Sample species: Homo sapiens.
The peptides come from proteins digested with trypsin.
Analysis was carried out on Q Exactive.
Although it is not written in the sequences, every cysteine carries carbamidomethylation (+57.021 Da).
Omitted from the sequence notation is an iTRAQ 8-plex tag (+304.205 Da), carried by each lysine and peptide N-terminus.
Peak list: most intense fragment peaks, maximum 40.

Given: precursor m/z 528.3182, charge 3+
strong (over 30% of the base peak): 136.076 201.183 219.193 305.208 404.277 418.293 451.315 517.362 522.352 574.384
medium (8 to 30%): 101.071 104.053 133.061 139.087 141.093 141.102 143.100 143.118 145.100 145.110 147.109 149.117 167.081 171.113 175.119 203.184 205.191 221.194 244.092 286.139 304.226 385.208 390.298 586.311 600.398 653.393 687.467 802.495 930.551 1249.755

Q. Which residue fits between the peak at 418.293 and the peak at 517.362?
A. Measured gap 99.069 versus residue mass 99.068: a match to valine (V).

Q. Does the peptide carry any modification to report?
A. None to report.

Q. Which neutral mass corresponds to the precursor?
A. From (m/z − 1.00728) × 3 we get 1581.933 Da.

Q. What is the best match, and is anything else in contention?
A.
#1 IVGLDQMAK (0.99)

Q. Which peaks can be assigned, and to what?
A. {"451.315": "y1", "522.352": "y2", "653.393": "y3", "418.293": "b1", "517.362": "b2", "574.384": "b3", "687.467": "b4", "802.495": "b5", "930.551": "b6", "390.298": "a1", "143.118": "GL-28 internal", "171.113": "GL internal", "244.092": "DQ internal", "286.139": "GLD internal", "385.208": "VGLD internal", "101.071": "Imm-Q", "104.053": "Imm-M", "305.208": "tag ion"}

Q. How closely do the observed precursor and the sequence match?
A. With a calculated m/z of 528.3197, the error comes to -2.9 ppm.

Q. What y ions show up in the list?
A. y1, y2 and y3.